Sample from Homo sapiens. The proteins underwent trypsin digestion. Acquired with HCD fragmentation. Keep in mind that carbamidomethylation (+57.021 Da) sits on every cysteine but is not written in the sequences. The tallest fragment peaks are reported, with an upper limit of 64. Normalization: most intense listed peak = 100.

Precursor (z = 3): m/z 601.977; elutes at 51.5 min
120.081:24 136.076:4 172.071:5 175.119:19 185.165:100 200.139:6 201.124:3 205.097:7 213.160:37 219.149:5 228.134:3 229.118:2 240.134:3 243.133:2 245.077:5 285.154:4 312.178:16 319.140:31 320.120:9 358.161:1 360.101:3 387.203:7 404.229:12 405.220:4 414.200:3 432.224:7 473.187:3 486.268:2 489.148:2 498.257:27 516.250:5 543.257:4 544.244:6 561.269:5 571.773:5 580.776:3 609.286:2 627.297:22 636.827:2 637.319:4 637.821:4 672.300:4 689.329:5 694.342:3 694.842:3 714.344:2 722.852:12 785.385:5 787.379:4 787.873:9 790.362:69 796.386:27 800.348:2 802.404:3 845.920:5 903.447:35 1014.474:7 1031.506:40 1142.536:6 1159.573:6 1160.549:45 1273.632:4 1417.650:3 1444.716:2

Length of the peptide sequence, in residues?
Peptide length = 14 residues.

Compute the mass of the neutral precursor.
Neutral mass = 3 × (m/z − 1.00728) = 1802.909 Da.

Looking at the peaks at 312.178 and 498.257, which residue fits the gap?
The gap amounts to 186.079; the matching residue is tryptophan (W) at residue mass 186.079.

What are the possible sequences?
IVFGNIQ(+0.98)QIYEWHR
Confidence: 98%
Other possibilities: none

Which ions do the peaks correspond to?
{"y1": 175.119, "y2": 312.178, "y3": 498.257, "y4": 627.297, "y5": 790.362, "y6": 903.447, "y7": 1031.506, "y8": 1160.549, "y8(2+)": 580.776, "y9": 1273.632, "y9(2+)": 637.319, "y10(2+)": 694.342, "y11(2+)": 722.852, "y12(2+)": 796.386, "y13(2+)": 845.920, "b2": 213.160, "y4-18": 609.286, "y7-17": 1014.474, "y8-18": 1142.536, "y8-18(2+)": 571.773, "y11-17(2+)": 714.344, "y12-18(2+)": 787.379, "y12-17(2+)": 787.873, "a2": 185.165, "int. GN": 172.071, "int. NI-28": 200.139, "int. FG": 205.097, "int. NI": 228.134, "int. IQ(+0.98)": 243.133, "int. GNI": 285.154, "int. FGN": 319.140, "int. GNIQ(+0.98)": 414.200, "int. FGNI": 432.224, "immonium F": 120.081, "immonium Y": 136.076, "y9(2+)+i": 637.821, "y10(2+)+i": 694.842}